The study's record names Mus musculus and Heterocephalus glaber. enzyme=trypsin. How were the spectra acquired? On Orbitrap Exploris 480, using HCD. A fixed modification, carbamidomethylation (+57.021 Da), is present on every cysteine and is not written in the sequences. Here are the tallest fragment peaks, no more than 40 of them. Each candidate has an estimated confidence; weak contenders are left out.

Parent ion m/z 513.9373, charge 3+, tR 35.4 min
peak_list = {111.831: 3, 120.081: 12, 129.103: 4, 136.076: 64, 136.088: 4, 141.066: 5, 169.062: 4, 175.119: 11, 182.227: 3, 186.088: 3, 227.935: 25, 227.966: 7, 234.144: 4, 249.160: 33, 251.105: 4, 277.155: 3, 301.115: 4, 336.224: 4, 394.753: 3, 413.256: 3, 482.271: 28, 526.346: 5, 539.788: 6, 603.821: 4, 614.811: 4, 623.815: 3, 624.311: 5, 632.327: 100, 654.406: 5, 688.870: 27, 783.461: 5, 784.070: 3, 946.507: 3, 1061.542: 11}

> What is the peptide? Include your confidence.
YLGQDYEQLRVR
Confidence in the match: 99%

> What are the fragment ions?
imm. Y at 136.076 | y1 at 175.119 | GQ internal at 186.088 | a2 at 249.160 | b2 at 277.155 | GQD internal at 301.115 | y5^2 at 336.224 | y3-NH3 at 413.256 | y7^2 at 482.271 | y4-NH3 at 526.346 | y8^2 at 539.788 | y9^2 at 603.821 | y10-NH3^2 at 623.815 | y10-NH3^2 isotope at 624.311 | y10^2 at 632.327 | y5-NH3 at 654.406 | y11^2 at 688.870 | y6-NH3 at 783.461 | y7-NH3 at 946.507 | y8-NH3 at 1061.542